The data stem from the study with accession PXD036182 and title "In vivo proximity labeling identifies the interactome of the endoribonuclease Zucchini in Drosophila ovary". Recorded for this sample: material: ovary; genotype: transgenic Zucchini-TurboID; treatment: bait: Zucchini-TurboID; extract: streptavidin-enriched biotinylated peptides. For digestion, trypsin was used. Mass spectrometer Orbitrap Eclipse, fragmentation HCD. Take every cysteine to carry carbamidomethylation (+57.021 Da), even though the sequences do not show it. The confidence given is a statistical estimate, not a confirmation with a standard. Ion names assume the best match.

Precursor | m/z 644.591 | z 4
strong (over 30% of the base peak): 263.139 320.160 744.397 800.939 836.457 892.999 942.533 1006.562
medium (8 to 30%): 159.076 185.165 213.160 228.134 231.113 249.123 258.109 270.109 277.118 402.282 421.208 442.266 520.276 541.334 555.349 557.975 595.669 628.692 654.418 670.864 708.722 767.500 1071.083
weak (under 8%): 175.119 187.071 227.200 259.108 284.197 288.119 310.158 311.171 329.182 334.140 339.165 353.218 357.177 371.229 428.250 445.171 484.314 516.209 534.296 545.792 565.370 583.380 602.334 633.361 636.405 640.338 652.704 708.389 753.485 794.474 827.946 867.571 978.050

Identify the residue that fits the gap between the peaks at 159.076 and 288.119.
The residue matching the gap of 129.043 is glutamate (E), residue mass 129.043.

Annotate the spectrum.
175.119: y1
402.282: y3
545.792: y9++
602.334: y10++
670.864: y11++
744.397: y12++
800.939: y13++
534.296: y13+++
836.457: y14++
557.975: y14+++
892.999: y15++
595.669: y15+++
942.533: y16++
628.692: y16+++
978.050: y17++
1006.562: y18++
1071.083: y19++
159.076: b2
288.119: b3
827.946: y14-NH3++
270.109: b3-H2O
640.338: parent-NH3++++
185.165: int VI-CO
187.071: int EG
213.160: int VI
228.134: int GAV
249.123: int EF-CO
258.109: int EGA
259.108: int EF-H2O
277.118: int EF
284.197: int AVI
334.140: int FEG
357.177: int EGAV

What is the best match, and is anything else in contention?
GTEFEGAVIALFHLMATRNDKVR
Reliability: 99%
Close rivals: none in contention

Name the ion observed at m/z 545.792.
At m/z 545.792 the ion is y9++, which denotes the last 9 residues (MATRNDKVR), charge 2+.

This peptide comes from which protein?
DSec61alpha (Sec61alpha, Q8STG9), residues 206 to 228 (shared; other genes: 1).

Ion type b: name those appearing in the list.
b2 and b3.

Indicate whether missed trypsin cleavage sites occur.
2 missed, following R18 and K21.